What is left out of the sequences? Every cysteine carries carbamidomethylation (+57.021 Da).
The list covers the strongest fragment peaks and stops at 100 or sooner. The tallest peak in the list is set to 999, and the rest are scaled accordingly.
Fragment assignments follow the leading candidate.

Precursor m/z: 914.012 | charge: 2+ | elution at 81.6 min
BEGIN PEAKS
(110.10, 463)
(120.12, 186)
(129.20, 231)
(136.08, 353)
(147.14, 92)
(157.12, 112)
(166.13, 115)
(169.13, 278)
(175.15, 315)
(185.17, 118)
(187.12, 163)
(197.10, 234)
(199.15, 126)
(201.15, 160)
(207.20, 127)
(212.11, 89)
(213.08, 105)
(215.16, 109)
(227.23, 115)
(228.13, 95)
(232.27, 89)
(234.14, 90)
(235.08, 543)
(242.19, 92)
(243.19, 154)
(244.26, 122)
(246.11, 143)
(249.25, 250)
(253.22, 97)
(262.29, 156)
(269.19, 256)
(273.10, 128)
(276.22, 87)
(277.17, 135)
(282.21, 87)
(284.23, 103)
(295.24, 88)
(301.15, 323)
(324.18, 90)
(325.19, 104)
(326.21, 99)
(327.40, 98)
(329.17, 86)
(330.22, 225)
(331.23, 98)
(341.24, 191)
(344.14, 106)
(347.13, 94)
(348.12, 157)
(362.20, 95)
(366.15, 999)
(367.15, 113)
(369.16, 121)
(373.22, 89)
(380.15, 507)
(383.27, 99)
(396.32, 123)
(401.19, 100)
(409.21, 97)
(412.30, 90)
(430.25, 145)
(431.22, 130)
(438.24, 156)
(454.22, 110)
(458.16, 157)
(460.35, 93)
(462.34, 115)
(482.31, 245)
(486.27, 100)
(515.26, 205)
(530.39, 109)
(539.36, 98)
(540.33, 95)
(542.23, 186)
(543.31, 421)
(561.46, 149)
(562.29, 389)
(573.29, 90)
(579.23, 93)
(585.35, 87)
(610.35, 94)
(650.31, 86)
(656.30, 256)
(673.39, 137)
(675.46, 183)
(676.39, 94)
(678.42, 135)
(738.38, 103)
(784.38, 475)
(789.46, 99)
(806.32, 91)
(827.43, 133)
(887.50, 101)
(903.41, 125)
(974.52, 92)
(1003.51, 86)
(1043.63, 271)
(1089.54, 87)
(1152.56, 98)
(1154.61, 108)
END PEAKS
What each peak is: {"269.19": "y(2)", "366.15": "y(3)", "562.29": "y(5)", "675.46": "y(6)", "1043.63": "y(10)", "243.19": "b(2)", "380.15": "b(3)", "543.31": "b(4)", "656.30": "b(5)", "784.38": "b(6)", "1152.56": "b(10)", "1154.61": "y(11)-NH3", "362.20": "b(3)-H2O", "215.16": "a(2)", "515.26": "a(4)", "110.10": "imm. H", "136.08": "imm. Y", "367.15": "y(3) 13C", "676.39": "y(6) 13C"}
Peptide call: IEHYLQPGTLLPVPHL, 0.99
PTMs: none
Chemical formula: C87H135N21O22
Cleavages seen: 9 of 15
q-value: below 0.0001
Precursor neutral mass: 1826.009 Da
Order taken from the database: I1-E2, P7-L10, P12-V13, H15-L16

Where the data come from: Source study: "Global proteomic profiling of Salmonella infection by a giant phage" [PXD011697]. Recorded for this sample: organism: Salmonella enterica serovar Typhimurium; material: cells; medium: M9CA medium with glucose. Cleaved with trypsin. Data were collected on Orbitrap Fusion Lumos. The fragment scans are low resolution (about ±0.5 m/z).